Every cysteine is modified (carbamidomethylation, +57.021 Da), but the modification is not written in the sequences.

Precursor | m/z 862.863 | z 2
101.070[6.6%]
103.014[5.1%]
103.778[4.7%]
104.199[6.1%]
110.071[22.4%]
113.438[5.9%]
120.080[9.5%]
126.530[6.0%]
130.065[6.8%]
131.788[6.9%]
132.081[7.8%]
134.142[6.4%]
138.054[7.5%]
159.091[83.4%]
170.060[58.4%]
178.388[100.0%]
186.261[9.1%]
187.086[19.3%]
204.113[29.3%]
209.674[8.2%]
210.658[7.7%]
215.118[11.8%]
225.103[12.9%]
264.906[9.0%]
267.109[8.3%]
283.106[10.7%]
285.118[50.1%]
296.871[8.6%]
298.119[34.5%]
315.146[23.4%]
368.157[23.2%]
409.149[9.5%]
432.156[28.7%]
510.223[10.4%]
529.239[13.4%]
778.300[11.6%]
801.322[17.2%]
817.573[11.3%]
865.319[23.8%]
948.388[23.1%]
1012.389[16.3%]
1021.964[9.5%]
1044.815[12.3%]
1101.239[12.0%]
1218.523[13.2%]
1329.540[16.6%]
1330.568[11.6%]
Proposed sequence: WQQGNVFSCSVM(+15.99)HE 0.90
Mods: oxidation on M12
Chemical formula: C73H105N21O24S2
Matched intensity: 45%
Cleavages seen: 5 of 13
Precursor neutral mass: 1723.711 Da
Specificity: one end was not made by the enzyme
Ion assignments:
101.070[6.6%] (imm. Q)
103.014[5.1%] (none)
103.778[4.7%] (none)
104.199[6.1%] (none)
110.071[22.4%] (imm. H)
113.438[5.9%] (none)
120.080[9.5%] (imm. F)
126.530[6.0%] (none)
130.065[6.8%] (none)
131.788[6.9%] (none)
132.081[7.8%] (none)
134.142[6.4%] (none)
138.054[7.5%] (none)
159.091[83.4%] (imm. W)
170.060[58.4%] (none)
178.388[100.0%] (none)
186.261[9.1%] (none)
187.086[19.3%] (none)
204.113[29.3%] (none)
209.674[8.2%] (none)
210.658[7.7%] (none)
215.118[11.8%] (none)
225.103[12.9%] (none)
264.906[9.0%] (none)
267.109[8.3%] (y2-H2O)
283.106[10.7%] (none)
285.118[50.1%] (y2)
296.871[8.6%] (none)
298.119[34.5%] (b2-NH3)
315.146[23.4%] (b2)
368.157[23.2%] (y3-CH4SO)
409.149[9.5%] (none)
432.156[28.7%] (y3)
510.223[10.4%] (none)
529.239[13.4%] (none)
778.300[11.6%] (none)
801.322[17.2%] (y7-CH4SO)
817.573[11.3%] (none)
865.319[23.8%] (y7)
948.388[23.1%] (y8-CH4SO)
1012.389[16.3%] (y8)
1021.964[9.5%] (none)
1044.815[12.3%] (none)
1101.239[12.0%] (none)
1218.523[13.2%] (y11-CH4SO)
1329.540[16.6%] (none)
1330.568[11.6%] (none)

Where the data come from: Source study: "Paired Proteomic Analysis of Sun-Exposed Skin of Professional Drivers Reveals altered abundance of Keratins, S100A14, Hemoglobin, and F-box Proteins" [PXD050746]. Source species: Homo sapiens. Sample conditions: material: facial skin (microdermabrasion sample). Digestion: trypsin. Spectra from Orbitrap Fusion Lumos, fragmentation method HCD.